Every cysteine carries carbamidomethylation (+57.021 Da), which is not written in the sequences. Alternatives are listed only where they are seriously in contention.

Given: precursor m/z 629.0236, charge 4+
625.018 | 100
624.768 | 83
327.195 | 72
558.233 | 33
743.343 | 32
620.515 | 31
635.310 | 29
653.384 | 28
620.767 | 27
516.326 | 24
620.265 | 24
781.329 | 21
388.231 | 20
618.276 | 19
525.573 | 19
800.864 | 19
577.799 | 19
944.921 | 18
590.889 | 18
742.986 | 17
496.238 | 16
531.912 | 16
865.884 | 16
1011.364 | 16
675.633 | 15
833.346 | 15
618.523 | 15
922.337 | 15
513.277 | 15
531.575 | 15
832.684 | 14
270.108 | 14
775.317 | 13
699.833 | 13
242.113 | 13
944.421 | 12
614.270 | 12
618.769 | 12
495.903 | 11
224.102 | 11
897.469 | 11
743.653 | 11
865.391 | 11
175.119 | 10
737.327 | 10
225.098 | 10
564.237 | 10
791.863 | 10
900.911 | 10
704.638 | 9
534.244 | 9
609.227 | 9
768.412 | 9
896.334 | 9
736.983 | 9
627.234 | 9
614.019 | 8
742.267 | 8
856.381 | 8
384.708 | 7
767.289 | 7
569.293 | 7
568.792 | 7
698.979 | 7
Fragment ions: 175.119 = y(1) +R, 388.231 = y(3) +NV, 516.326 = y(4) +K, 653.384 = y(5) +H, 327.195 = y(5)^2, 768.412 = y(6) +D, 384.708 = y(6)^2, 513.277 = y(8)^2 +KE, 577.799 = y(9)^2 +E, 635.310 = y(10)^2 +D, 699.833 = y(11)^2 +E, 743.343 = y(12)^2 +S, 495.903 = y(12)^3, 800.864 = y(13)^2 +D, 534.244 = y(13)^3, 865.391 = y(14)^2 +E, 900.911 = y(15)^2 +A, 944.421 = y(16)^2 +S, 675.633 = y(17)^3 +H, 704.638 = y(18)^3 +S, 742.986 = y(19)^3 +D, 781.329 = y(20)^3 +D, 568.792 = y(9)-H2O^2, 791.863 = y(13)-H2O^2, 856.381 = y(14)-H2O^2, 270.108 = b(2)-NH3, 609.227 = b(5)-NH3, 767.289 = b(7)-NH3, 896.334 = b(8)-NH3, 1011.364 = b(9)-NH3, 922.337 = b(16)-NH3^2, 624.768 = p-NH3^4, 225.098 = int(SH), 496.238 = y(12)^3 iso1, 569.293 = y(9)-H2O^2 iso1, 625.018 = p-NH3^4 iso1, 944.921 = y(16)^2 iso1
Putative peptide: [+43.0058]-KDDSHSAEDSEDEKEDHKNVR
Match probability: 99%
PTMs: carbamylation on the N-terminus | Elemental formula: C98H153N33O45 | Calculated mass: 2512.0698 Da | Precursor mass error: -1.8 ppm | Bonds covered: 18 of 20 | From protein: Nuclear ubiquitous casein and cyclin-dependent kinase substrate 1 (NUCKS1, Q9H1E3) | Residues: 70-90 | Species: Homo sapiens | Order not shown by the fragments: K14-E15, N19-V20

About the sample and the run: Source organism: Homo sapiens. Recorded for this sample: strain: LoVo. enzyme=trypsin. Fragmentation by HCD.